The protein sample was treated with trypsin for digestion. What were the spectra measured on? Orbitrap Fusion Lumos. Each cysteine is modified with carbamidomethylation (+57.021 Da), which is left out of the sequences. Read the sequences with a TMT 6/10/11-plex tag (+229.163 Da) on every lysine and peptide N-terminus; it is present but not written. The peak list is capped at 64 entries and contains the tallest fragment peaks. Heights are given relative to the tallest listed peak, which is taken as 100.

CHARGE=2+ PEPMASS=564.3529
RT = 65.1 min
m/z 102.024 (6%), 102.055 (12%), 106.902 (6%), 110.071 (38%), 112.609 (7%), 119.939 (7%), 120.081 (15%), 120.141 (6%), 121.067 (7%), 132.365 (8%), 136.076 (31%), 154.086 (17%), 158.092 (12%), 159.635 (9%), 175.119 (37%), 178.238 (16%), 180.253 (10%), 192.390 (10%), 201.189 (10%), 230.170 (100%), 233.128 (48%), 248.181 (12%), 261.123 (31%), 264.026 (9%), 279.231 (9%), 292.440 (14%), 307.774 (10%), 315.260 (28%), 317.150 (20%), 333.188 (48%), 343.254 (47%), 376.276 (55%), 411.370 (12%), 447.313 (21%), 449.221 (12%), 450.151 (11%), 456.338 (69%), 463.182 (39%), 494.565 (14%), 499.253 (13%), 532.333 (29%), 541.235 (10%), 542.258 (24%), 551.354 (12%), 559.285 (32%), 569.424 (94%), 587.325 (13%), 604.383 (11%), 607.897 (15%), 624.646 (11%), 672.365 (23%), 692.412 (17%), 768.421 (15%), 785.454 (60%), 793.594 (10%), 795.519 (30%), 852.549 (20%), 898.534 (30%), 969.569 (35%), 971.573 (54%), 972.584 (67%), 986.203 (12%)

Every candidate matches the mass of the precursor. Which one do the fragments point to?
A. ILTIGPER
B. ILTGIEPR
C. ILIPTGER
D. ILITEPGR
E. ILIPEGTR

Candidate E. Matched b and y ions per candidate: 5 for A, 5 for B, 7 for C, 7 for D and 9 for E.

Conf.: very strong
Interpreted peaks: 175.119 y1, 333.188 y3, 559.285 y5, 672.365 y6, 785.454 y7, 343.254 b1, 456.338 b2, 569.424 b3, 795.519 b5, 158.092 y1-17, 542.258 y5-17, 768.421 y7-17, 315.260 a1, 102.055 imm(E), 230.170 whole tag